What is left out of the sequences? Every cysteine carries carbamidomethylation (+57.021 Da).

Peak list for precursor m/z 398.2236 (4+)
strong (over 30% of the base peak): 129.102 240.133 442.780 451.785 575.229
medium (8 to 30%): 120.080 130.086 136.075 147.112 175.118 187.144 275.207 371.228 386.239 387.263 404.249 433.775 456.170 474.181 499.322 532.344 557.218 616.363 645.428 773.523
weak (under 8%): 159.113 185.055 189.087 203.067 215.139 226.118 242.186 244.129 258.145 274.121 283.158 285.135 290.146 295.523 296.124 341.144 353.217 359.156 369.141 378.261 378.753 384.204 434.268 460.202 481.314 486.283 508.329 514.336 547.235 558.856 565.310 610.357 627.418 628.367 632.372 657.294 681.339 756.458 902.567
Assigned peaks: 147.112 (y1 +K), 275.207 (y2 +K), 404.249 (y3 +E), 532.344 (y4 +K), 645.428 (y5 +L), 773.523 (y6 +K), 387.263 (y6++), 902.567 (y7 +E), 451.785 (y7++), 508.329 (y8++ +I), 558.856 (y9++ +T), 616.363 (y10++ +D), 359.156 (b3 +DDK), 474.181 (b4 +D), 575.229 (b5 +T), 129.102 (y1-H2O), 130.086 (y1-NH3), 386.239 (y3-H2O), 514.336 (y4-H2O), 627.418 (y5-H2O), 378.261 (y6-H2O++), 378.753 (y6-NH3++), 442.780 (y7-H2O++), 499.322 (y8-H2O++), 341.144 (b3-H2O), 456.170 (b4-H2O), 557.218 (b5-H2O), 203.067 (a2), 547.235 (a5), 187.144 (int TI-CO), 215.139 (int TI), 240.133 (int EK-H2O), 242.186 (int KL), 244.129 (int DK), 258.145 (int EK), 353.217 (int IEK-H2O), 371.228 (int IEK), 460.202 (int DKDT)
Best candidate: DDKDTIEKLKEKK
Match probability: 0.99
Modified residues: none; Theoretical neutral mass: 1588.8672 Da; Mass error: -1.2 ppm; Observed mass: 1588.865 Da; Order not shown by the fragments: D1-K3

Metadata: Sample organism: Homo sapiens. Recorded for this sample: clinical group: histologically normal; time: adult; material: frontal cortex; extract: basic reversed-phase peptide fractionation; method: basic reversed-phase fractionation, LTQ Orbitrap Elite; fraction: 07. Digestion protease: trypsin. The experiment used HCD for fragmentation.